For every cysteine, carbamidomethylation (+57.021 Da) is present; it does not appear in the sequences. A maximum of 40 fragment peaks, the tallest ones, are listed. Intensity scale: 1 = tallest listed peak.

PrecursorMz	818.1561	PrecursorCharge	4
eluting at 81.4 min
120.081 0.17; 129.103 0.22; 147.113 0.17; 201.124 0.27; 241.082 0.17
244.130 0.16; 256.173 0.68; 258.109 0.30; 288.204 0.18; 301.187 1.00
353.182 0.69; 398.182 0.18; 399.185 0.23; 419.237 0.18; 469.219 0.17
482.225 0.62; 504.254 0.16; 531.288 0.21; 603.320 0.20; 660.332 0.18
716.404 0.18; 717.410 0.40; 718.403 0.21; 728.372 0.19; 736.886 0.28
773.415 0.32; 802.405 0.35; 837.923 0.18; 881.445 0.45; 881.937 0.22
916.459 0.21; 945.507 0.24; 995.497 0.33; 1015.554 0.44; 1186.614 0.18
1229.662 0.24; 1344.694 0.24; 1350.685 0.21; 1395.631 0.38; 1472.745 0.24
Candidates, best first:
  [Gln->pyro-Glu]-QLQELEDKQNADISAMQDTINKLENELR (prob. 99%)
Modified residues: cyclisation to pyroglutamate on the N-terminus | Elemental formula: C136H225N39O52S | Theoretical neutral mass: 3268.5881 Da | Precursor mass error: +2.2 ppm | Intensity explained: 54% | Protein match: Neurofilament light polypeptide (NEFL, P07196) | Stretches of unproven order: Q1-Q3, L5-A11, T19-I20, N21-K22, N25-E26, L27-R28
Assignments:
m/z 288.204: y2
m/z 531.288: y4
m/z 660.332: y5
m/z 773.415: y6
m/z 1015.554: y8
m/z 1229.662: y10
m/z 1344.694: y11
m/z 1472.745: y12
m/z 736.886: y12 2+
m/z 802.405: y13 2+
m/z 837.923: y14 2+
m/z 881.445: y15 2+
m/z 995.497: y17 2+
m/z 353.182: b3
m/z 482.225: b4
m/z 1395.631: b12
m/z 728.372: y12-NH3 2+
m/z 201.124: IS internal
m/z 244.130: DK internal
m/z 258.109: QE internal

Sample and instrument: The sample was sourced from Homo sapiens. The sample: clinical group: histologically normal; time: adult; material: spinal cord; extract: basic reversed-phase peptide fractionation; method: basic reversed-phase fractionation, LTQ Orbitrap Elite; fraction: 13. The digestion used trypsin. Fragmentation was carried out by HCD.